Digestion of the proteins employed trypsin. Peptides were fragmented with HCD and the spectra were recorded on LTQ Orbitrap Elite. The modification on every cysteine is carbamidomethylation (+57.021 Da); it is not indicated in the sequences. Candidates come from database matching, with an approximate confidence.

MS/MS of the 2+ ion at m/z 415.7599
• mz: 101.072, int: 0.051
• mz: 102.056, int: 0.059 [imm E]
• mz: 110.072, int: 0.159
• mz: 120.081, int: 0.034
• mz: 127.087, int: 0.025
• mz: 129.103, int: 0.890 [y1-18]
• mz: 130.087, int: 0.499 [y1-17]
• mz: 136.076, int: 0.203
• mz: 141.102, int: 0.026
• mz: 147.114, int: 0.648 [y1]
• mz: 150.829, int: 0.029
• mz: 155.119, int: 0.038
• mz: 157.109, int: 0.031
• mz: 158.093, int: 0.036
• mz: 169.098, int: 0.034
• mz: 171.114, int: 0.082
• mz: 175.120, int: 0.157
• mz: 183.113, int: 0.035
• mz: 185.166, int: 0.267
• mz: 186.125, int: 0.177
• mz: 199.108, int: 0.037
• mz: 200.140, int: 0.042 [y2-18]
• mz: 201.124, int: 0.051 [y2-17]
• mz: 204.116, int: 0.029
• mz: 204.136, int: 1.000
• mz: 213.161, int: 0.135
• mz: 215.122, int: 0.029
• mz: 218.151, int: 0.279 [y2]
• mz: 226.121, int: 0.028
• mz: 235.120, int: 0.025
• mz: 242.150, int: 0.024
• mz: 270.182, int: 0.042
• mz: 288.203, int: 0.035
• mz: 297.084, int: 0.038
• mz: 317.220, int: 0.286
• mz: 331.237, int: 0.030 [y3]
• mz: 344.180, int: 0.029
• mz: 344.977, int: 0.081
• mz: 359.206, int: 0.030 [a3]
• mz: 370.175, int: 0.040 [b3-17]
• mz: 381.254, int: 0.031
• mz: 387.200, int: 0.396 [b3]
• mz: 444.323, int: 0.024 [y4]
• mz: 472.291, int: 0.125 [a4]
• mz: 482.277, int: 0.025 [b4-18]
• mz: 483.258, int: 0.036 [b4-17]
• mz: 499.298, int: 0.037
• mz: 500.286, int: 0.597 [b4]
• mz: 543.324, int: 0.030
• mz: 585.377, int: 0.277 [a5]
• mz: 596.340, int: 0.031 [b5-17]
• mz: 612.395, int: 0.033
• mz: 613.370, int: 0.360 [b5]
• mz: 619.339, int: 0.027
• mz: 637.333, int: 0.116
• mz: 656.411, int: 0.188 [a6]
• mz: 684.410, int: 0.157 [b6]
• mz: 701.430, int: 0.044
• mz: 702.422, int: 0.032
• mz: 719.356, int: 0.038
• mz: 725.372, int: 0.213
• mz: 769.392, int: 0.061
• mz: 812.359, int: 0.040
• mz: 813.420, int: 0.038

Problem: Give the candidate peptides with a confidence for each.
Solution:
- RTEIIAK [99%]

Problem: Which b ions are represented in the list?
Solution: b3, b4, b5 and b6.